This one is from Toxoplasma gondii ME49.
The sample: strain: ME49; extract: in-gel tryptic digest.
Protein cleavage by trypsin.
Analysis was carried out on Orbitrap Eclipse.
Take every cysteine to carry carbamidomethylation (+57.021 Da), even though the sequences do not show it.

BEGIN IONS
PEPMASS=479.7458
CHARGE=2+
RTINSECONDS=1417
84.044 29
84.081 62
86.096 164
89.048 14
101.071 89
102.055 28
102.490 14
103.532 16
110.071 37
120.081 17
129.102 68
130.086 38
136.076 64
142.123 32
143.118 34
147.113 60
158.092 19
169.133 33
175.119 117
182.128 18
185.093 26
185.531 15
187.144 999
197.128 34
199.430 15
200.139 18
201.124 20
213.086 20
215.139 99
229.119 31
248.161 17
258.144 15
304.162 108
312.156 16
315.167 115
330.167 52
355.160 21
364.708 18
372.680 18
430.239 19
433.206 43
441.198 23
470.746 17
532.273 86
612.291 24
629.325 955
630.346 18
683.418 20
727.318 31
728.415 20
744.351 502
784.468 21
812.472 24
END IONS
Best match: TIDPVEER
Estimated probability: 0.99
Mods: none
Theoretical neutral mass: 957.4767 Da
Explained intensity: 80%
Bond coverage: 6 of 7
Assignments:
175.119	y1
304.162	y2
433.206	y3
532.273	y4
629.325	y5
315.167	y5(2+)
744.351	y6
372.680	y6(2+)
215.139	b2
330.167	b3
158.092	y1-NH3
197.128	b2-H2O
312.156	b3-H2O
187.144	a2
470.746	p-H2O(2+)
185.093	DP-CO internal
201.124	ID-CO internal
213.086	DP internal
229.119	ID internal
441.198	DPVE internal
84.044	imm. E-H2O
86.096	imm. L/I
102.055	imm. E